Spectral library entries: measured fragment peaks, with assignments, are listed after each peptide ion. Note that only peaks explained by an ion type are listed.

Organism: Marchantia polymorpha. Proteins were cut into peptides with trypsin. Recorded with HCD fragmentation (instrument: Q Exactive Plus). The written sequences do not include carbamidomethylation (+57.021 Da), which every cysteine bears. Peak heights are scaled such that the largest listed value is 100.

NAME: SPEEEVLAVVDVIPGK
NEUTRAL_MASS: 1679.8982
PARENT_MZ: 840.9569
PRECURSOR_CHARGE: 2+
102.055,5% imm(E)
129.102,6% y(1)-18
130.086,3% y(1)-17
147.112,9% y(1)
157.097,9% a(2)
185.091,11% b(2)
204.133,9% y(2)
227.102,6% PE internal
259.090,4% EE internal
283.175,4% y(3)-18
296.122,4% b(3)-18
301.186,100% y(3)
314.133,11% b(3)
314.170,3% VVD internal
356.143,7% PEE internal
414.270,11% y(4)
443.175,10% b(4)
485.185,8% PEEE internal
513.336,3% y(5)
554.205,4% b(5)-18
572.217,20% b(5)
584.254,5% PEEEV internal
628.368,5% y(6)
643.292,7% a(6)
653.276,5% b(6)-18
671.285,17% b(6)
697.337,4% PEEEVL internal
727.432,9% y(7)
784.369,8% b(7)
826.500,10% y(8)
855.405,13% b(8)
897.536,20% y(9)
954.476,11% b(9)
1010.620,21% y(10)
1109.688,8% y(11)
1168.569,6% b(11)
1238.734,6% y(12)
1367.775,4% y(13)
Estimated probability: 99%

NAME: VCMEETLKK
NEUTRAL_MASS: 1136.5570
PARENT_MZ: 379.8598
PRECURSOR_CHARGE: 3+
102.055,18% imm(E)
104.053,32% imm(M)
129.102,100% y(1)-18
130.086,31% y(1)-17
133.043,29% imm(C(cam))
147.113,45% y(1)
232.111,8% a(2)
257.197,7% y(2)-18
260.106,17% b(2)
275.207,27% y(2)
342.129,8% EET-18 internal
360.140,8% EET internal
365.211,9% y(6)-18(2+)
388.291,8% y(3)
390.134,4% MEE internal
391.145,4% b(3)
421.120,7% CME internal
439.736,13% y(7)(2+)
489.338,18% y(4)
510.744,10% y(8)-18(2+)
511.237,11% y(8)-17(2+)
519.751,26% y(8)(2+)
600.369,8% y(5)-18
618.381,25% y(5)
729.409,13% y(6)-18
747.423,47% y(6)
878.462,8% y(7)
Estimated probability: 99%